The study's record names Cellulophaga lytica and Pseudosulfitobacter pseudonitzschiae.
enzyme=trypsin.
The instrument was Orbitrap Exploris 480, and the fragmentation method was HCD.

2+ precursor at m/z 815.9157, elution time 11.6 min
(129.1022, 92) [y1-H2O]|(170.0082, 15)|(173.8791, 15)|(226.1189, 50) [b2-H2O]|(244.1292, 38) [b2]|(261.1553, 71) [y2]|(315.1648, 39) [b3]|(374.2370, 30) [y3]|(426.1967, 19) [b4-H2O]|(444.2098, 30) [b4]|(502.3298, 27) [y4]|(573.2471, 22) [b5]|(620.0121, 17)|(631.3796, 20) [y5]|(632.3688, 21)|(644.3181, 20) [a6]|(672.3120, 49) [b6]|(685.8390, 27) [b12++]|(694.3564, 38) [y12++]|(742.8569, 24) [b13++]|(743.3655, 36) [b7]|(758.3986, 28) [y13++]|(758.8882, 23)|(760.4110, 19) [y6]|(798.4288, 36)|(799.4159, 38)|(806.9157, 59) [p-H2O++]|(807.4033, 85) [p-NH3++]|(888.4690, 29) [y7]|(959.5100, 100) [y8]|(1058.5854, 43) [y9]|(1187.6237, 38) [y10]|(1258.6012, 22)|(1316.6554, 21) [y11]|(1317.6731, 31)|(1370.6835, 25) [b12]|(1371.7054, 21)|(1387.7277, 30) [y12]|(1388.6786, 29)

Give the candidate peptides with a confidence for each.
DKAEEVAQEEKINK, probability 90%

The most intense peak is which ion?
The peak at m/z 959.5100 is y8: the last 8 residues (AQEEKINK), charge 1+.

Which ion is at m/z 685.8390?
For m/z 685.8390, the assignment is b12++: the first 12 residues (DKAEEVAQEEKI), charge 2+.

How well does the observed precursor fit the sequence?
Taking 815.9178 as the calculated m/z, the error equals -2.5 ppm.